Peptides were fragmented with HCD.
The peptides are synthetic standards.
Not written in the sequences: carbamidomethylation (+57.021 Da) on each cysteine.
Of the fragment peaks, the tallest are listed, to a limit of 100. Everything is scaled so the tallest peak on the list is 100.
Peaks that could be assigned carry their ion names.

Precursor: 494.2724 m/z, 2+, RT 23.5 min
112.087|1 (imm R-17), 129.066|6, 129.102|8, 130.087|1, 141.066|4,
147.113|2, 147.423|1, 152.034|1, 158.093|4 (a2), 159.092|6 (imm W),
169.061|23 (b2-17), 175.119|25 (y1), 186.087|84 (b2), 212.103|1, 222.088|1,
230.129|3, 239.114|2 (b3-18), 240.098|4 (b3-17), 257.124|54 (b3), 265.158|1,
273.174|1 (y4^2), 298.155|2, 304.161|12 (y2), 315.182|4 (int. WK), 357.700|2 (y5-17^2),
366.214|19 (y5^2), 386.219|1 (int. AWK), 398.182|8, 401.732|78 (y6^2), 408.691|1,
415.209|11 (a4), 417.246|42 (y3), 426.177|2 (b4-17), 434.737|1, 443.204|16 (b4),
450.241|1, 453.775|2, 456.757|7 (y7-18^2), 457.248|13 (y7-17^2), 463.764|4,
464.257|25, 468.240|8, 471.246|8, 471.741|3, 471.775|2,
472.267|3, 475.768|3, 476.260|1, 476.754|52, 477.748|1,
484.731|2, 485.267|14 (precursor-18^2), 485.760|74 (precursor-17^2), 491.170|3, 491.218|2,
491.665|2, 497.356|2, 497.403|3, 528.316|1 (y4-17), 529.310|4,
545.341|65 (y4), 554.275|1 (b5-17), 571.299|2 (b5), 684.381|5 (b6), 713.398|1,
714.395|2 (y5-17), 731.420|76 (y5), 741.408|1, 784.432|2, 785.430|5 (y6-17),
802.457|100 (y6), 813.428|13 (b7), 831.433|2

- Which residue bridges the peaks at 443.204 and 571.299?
  The spacing of 128.095 matches lysine (K), whose residue mass is 128.095.

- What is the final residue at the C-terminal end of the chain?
  R = arginine.

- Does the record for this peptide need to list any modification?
  None to report.

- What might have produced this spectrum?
  GQAWKLER (99%)